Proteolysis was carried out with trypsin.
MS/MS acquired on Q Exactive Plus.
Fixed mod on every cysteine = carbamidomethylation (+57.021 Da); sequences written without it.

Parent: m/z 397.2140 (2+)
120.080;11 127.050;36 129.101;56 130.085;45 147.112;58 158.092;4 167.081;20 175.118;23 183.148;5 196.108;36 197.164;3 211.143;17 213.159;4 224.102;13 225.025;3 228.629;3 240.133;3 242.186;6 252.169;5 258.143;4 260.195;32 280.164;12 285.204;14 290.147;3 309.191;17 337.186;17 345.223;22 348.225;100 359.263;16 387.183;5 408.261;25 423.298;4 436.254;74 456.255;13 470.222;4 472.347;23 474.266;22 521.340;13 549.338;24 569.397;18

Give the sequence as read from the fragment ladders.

The precursor at m/z 397.2140 with charge 2+ has a neutral mass of 792.413 Da.

Stepping through the y ions from the C-terminus, beginning from water plus a proton (19.018):
y1 147.112: +128.094 = K
y2 260.195: +113.083 = L/I
y3 359.263: +99.068 = V
y4 472.347: +113.084 = L/I
y5 569.397: +97.050 = P
Whole peptide (MH+) minus the last y ion: 224.02 = a gap, left open

So far the sequence reads <224.02>PLVLK, with masses in place of the unread parts. L stands for leucine or isoleucine, which have the same mass.

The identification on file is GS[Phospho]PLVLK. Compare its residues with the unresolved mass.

GS[Phospho] weighs 224.020, for the gap of 224.02.
Its calculated mass is 792.415 Da, and the precursor gives 792.413.

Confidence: 99%
Marked peaks: 348.23 (p-H3PO4(2+)), 436.25 (b5-H3PO4), 147.11 (y1), 129.10 (y1-H2O), 130.09 (y1-NH3), 127.05 (b2-H3PO4), 260.20 (y2), 549.34 (b6-H3PO4), 472.35 (y4), 569.40 (y5), 211.14 (internal PL), 337.19 (b4-H3PO4), 359.26 (y3), 285.20 (y5(2+)), 224.10 (b3-H3PO4), 242.19 (y2-H2O), 183.15 (internal PL-CO), 213.16 (internal LV), 423.30 (internal PLVL), 225.03 (b2)